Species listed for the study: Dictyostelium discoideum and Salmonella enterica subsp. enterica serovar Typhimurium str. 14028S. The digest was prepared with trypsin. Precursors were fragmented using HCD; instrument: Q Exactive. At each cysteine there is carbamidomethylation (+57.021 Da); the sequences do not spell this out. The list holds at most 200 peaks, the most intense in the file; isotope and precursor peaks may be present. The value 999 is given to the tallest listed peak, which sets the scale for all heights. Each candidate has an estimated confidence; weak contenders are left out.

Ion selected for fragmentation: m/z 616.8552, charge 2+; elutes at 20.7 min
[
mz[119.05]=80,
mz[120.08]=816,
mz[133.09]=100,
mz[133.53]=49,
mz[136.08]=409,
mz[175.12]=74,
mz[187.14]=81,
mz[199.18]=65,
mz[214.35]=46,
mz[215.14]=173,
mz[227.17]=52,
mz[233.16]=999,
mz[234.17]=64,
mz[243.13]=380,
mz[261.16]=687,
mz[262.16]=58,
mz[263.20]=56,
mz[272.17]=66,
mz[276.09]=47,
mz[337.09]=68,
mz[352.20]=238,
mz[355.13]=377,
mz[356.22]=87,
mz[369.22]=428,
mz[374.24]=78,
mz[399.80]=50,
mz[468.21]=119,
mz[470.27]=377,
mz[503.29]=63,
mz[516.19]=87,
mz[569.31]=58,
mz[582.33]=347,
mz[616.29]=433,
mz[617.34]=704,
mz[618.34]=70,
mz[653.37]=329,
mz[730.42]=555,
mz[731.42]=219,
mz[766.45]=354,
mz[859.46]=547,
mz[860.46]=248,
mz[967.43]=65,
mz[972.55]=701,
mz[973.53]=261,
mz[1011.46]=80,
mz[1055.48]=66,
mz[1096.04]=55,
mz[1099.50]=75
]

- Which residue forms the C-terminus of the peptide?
  Arginine, symbol R.

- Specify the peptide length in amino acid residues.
  Residues: 10.

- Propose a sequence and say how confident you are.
  FIIELFTPPR, probability 99%

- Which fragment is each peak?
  {"175.12": "y1", "272.17": "y2", "369.22": "y3", "470.27": "y4", "730.42": "y6", "859.46": "y7", "972.55": "y8", "261.16": "b2", "374.24": "b3", "503.29": "b4", "352.20": "y3-NH3", "233.16": "a2", "199.18": "int II-CO", "215.14": "int IE-CO", "227.17": "int II", "243.13": "int IE", "356.22": "int IIE", "120.08": "imm(F)", "234.17": "a2 13C", "262.16": "b2 13C", "731.42": "y6 13C", "860.46": "y7 13C"}

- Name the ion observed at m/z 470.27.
  m/z 470.27 is assigned as y4, that is, the last 4 residues (TPPR), charge 1+.

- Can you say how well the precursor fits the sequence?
  The deviation from the calculated m/z of 616.8555 is -0.5 ppm.